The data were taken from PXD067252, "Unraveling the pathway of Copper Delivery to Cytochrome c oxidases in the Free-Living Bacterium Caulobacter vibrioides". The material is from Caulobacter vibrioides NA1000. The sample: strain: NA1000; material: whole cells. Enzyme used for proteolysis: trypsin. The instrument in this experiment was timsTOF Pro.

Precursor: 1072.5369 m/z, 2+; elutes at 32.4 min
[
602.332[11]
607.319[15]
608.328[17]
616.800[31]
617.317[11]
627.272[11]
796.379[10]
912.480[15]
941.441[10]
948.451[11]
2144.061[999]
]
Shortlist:
#1 IEGEVVAVDQRPEDGFVER | tentative
Neutral mass: 2143.059 Da
Peak annotations:
[
602.332[11] "unassigned"
607.319[15] "y5"
608.328[17] "unassigned"
616.800[31] "y10++"
617.317[11] "unassigned"
627.272[11] "unassigned"
796.379[10] "unassigned"
912.480[15] "b9"
941.441[10] "unassigned"
948.451[11] "y8"
2144.061[999] "precursor"
]